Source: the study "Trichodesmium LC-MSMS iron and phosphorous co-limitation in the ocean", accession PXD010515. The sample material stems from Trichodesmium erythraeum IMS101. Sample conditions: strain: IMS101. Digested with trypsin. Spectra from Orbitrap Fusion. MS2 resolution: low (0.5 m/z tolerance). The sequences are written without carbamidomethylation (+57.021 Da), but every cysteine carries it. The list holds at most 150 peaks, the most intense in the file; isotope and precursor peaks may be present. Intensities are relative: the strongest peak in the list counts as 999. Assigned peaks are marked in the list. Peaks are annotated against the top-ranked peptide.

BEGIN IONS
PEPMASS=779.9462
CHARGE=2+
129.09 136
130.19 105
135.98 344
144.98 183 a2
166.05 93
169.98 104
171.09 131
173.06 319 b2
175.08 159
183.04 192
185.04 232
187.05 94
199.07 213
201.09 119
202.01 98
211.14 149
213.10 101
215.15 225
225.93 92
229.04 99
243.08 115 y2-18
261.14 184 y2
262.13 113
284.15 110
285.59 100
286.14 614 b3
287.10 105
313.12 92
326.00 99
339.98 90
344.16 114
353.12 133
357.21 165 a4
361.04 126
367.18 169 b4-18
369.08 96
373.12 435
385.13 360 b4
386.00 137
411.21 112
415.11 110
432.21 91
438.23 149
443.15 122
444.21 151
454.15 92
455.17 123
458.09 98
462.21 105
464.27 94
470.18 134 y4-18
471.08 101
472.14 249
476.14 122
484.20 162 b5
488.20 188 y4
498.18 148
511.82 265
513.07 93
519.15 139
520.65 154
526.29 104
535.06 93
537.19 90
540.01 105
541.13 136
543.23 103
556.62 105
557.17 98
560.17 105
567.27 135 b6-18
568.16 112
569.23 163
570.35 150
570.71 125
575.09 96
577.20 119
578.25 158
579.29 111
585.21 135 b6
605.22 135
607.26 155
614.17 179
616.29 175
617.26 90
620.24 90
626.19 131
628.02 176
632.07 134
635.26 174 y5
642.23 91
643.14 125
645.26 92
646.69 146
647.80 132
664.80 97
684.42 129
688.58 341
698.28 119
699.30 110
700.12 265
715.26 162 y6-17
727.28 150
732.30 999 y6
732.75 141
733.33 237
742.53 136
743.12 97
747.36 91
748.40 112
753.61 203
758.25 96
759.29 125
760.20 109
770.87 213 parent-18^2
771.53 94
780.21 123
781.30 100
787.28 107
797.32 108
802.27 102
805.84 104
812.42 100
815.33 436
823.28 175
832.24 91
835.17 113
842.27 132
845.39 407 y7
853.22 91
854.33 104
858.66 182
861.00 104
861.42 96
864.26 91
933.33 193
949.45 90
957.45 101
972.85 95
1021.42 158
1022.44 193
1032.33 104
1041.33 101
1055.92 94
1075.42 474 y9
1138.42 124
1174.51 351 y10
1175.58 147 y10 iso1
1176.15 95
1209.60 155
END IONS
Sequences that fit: {"TAIVVTELPFQVNK": "near certain, 99%"}
Modifications: none
Chemical formula: C72H119N17O21
Calculated mass: 1557.8766 Da
Error: +0.8 ppm
Explained intensity: 25%
Backbone bonds with an ion: 10 of 13
Species: Trichodesmium erythraeum